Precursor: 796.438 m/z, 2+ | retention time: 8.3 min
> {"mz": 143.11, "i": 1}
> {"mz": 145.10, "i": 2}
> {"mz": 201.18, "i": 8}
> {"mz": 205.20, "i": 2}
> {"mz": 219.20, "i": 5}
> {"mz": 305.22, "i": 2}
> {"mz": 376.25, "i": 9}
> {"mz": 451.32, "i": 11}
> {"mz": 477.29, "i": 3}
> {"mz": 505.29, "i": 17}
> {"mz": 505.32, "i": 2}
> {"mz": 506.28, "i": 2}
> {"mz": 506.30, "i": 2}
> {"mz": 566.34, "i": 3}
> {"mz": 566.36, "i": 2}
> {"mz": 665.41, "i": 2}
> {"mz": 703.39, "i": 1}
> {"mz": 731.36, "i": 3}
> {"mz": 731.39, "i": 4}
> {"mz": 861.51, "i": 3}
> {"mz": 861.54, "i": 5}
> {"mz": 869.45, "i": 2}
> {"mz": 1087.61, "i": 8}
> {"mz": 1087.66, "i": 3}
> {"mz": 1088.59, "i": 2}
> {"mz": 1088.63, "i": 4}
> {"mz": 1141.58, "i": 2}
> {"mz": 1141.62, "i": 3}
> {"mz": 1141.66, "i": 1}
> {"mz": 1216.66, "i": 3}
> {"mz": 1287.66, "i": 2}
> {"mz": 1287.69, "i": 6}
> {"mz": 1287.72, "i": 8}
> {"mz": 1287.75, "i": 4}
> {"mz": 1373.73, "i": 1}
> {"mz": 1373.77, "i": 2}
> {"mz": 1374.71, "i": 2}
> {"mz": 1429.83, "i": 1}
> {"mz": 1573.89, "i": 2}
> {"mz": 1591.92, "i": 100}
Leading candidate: (+304.21)-AEPEPVVDK(+304.21) - 99%
Elemental formula: C57[13C]14H118N16[15N]2O22; Calculated mass: 1590.9078 Da; Bond coverage: 6 of 8; Precursor neutral mass: 1590.861 Da; Cleavage: one end was not made by the enzyme
What each peak is:
- 376.25: b1
- 451.32: y1
- 477.29: a2
- 505.29: b2
- 566.34: y2
- 665.41: y3
- 703.39: a4
- 731.39: b4
- 861.54: y5
- 1087.61: y7
- 1141.62: b8
- 1216.66: y8
- 1591.92: precursor

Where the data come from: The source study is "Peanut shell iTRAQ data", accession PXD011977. The sample comes from Arachis hypogaea. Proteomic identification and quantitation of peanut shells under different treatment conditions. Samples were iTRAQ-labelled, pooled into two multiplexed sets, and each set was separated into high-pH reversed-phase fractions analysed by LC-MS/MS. For digestion, trypsin was used. Recorded on TripleTOF 5600.